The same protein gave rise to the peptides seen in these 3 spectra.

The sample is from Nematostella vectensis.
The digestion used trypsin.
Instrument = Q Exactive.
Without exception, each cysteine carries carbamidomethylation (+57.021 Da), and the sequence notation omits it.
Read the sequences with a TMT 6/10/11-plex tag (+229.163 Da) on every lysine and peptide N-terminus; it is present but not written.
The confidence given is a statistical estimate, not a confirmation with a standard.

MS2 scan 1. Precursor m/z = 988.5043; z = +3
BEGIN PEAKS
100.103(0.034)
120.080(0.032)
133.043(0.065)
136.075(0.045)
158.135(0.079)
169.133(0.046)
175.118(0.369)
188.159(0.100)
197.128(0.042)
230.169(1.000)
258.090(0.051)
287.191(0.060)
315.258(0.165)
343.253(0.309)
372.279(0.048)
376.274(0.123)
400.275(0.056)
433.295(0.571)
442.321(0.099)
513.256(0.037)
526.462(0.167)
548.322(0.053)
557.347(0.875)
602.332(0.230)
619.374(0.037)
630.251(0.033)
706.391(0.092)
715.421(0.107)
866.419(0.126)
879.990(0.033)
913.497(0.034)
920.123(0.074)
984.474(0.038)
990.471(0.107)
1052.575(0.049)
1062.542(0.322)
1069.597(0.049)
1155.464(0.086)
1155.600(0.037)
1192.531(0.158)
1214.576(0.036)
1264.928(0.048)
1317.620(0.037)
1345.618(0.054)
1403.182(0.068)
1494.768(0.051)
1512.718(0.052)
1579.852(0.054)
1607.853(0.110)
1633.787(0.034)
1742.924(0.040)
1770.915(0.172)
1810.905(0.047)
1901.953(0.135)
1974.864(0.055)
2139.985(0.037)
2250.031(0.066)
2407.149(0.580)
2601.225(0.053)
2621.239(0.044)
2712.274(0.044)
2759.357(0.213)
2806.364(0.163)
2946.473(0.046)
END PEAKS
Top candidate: IVDPCVRPCPAIYMPVCGTDGK
Confidence: 99%
Marked peaks: immonium C(cam) 133.043, immonium Y 136.075, internal PV-28 169.133, internal PV 197.128, whole tag 230.169, internal PC 258.090, a1 315.258, b1 343.253, y1 376.274, y2 433.295, b2 442.321, internal PCVR 513.256, y3 548.322, b3 557.347, internal PVCGTD 630.251, y5 706.391, y6 866.419, b6 913.497, b7-17 1052.575, y8 1062.542, b7 1069.597, b11 1494.768, a12 1579.852, b12 1607.853, a13 1742.924, b13 1770.915, b14 1901.953, y19 2407.149, y21 2621.239

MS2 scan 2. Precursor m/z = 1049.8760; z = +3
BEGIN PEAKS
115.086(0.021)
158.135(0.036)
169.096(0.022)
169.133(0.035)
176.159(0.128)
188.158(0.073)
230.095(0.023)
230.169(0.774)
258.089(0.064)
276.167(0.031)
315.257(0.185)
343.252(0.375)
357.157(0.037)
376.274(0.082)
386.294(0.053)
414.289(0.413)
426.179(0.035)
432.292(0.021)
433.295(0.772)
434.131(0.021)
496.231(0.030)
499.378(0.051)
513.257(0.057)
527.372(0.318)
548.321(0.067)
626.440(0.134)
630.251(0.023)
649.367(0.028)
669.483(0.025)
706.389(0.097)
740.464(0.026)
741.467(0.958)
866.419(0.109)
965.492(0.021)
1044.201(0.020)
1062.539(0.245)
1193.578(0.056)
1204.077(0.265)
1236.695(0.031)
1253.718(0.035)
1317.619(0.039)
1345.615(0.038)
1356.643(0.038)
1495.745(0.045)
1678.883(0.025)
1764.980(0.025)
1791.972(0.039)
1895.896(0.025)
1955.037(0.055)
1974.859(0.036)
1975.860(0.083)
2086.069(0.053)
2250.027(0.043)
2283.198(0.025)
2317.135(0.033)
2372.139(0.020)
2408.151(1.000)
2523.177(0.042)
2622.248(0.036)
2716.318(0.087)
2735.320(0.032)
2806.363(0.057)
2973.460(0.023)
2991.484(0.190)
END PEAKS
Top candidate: LAIVDPCVRPCPAIYMPVCGTDGK
Confidence: 99%
Marked peaks: internal PA 169.096, internal PC-28 230.095, whole tag 230.169, internal PC 258.089, a1 315.257, b1 343.252, internal PCV 357.157, y1 376.274, a2 386.294, b2 414.289, internal PCPA 426.179, y2 433.295, internal CGTD 434.131, a3 499.378, internal PCVR 513.257, b3 527.372, y3 548.321, b4 626.440, internal PVCGTD 630.251, y4 649.367, y5 706.389, b5 741.467, y6 866.419, y7 965.492, parent-17^3 1044.201, y8 1062.539, y9 1193.578, y19^2 1204.077, b9-17 1236.695, b9 1253.718, y10 1356.643, b13 1678.883, b14 1791.972, b15 1955.037, b16 2086.069, y22-18 2716.318

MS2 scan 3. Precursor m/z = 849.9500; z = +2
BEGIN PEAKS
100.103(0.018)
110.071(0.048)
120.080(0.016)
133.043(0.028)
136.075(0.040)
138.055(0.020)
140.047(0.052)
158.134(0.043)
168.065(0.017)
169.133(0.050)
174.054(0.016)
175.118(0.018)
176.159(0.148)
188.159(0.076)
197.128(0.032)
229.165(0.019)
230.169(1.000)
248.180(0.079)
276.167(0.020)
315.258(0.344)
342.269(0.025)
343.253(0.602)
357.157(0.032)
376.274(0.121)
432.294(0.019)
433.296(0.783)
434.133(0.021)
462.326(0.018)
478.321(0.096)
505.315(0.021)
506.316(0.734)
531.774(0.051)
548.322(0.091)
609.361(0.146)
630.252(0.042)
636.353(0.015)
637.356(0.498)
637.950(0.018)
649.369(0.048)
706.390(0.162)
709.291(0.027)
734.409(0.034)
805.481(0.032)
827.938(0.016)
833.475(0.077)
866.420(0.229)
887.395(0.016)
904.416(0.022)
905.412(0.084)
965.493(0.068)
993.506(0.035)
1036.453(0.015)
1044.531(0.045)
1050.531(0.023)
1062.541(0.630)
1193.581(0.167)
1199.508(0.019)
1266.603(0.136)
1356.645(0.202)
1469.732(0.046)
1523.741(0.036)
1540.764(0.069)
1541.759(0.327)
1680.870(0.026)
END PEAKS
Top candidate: IYMPVCGTDGK
Confidence: 99%
Marked peaks: immonium C(cam) 133.043, immonium Y 136.075, internal PV-28 169.133, internal PV 197.128, whole tag 230.169, a1 315.258, b1 343.253, internal PVC 357.157, y1 376.274, y2 433.296, internal CGTD 434.133, a2 478.321, b2 506.316, y8^2 531.774, y3 548.322, a3 609.361, internal PVCGTD 630.252, b3 637.356, y4 649.369, y5 706.390, b4 734.409, a5 805.481, b5 833.475, y6 866.420, y7 965.493, b6 993.506, y8-18 1044.531, b7 1050.531, y8 1062.541, y9 1193.581, b9 1266.603, y10 1356.645

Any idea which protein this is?
Kazal-like domain-containing protein (NEMVEDRAFT_v1g205537, A7S1Y8).

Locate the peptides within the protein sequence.
LAIVDPCVRPCPAIYMPVCGTDGK (73-96), IVDPCVRPCPAIYMPVCGTDGK (75-96), IYMPVCGTDGK (86-96).

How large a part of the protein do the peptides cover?
4% (24 of 541 residues).